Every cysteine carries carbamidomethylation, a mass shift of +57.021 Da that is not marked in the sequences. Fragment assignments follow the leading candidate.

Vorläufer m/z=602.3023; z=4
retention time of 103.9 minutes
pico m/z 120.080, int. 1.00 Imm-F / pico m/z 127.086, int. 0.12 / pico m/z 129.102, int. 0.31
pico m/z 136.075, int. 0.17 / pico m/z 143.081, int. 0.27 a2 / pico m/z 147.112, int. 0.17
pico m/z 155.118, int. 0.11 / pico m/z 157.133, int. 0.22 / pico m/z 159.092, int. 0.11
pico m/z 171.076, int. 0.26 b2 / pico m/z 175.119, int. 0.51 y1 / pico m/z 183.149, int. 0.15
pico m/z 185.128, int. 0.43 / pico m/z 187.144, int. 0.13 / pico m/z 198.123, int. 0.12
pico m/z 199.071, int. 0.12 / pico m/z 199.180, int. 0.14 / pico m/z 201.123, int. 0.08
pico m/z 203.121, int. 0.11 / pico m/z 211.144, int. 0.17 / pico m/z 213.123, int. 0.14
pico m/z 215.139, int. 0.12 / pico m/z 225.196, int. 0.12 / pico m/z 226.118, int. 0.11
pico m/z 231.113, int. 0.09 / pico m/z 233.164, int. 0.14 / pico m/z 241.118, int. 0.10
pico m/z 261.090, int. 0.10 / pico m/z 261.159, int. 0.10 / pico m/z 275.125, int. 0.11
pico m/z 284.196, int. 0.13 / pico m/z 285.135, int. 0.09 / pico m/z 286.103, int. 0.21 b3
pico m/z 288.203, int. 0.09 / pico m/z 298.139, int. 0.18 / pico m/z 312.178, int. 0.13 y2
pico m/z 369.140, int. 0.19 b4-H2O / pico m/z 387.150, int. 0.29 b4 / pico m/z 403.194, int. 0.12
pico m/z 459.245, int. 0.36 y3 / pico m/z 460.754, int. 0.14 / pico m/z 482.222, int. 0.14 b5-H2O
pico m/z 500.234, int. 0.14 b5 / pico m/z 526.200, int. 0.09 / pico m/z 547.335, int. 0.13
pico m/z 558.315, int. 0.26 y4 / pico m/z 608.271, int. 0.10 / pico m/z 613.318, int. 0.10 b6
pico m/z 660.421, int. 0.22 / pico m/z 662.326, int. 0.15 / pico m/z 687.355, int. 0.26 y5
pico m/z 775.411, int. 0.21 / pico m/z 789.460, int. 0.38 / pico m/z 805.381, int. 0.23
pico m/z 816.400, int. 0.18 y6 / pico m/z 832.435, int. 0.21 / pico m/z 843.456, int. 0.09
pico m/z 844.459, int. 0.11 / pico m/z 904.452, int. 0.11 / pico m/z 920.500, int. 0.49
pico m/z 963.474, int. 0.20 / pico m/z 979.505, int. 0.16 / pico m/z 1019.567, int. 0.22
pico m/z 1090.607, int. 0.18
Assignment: (+26.02)-SGDTLLLLHHGDFSAEEVFHR
Confidence in the match: 85%
Theoretical neutral mass: 2405.1764 Da | Matched intensity: 35% | Backbone bonds with an ion: 11 of 20 | Protein: Transmembrane protein 43 (TMEM43, Q9BTV4) | Measured neutral mass: 2405.180 Da | Stretches of unproven order: S1-G2, L7-A15

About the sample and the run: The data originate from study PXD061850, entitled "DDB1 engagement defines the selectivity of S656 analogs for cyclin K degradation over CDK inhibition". Organism: Homo sapiens. OCI-AML5 cells treated with DMSO or 8 µM S656 for 5 h, lysed in Triton X-100 buffer, trypsin digested; Q Exactive HF with FAIMS stepping six compensation voltages, m/z 540-661 window; PEAKS X Pro and DEP analysis. Recorded for this sample: strain: OCI-AML5; material: cells. Proteins were subjected to digestion with trypsin. The instrument in this experiment was Q Exactive HF; ions were fragmented by HCD.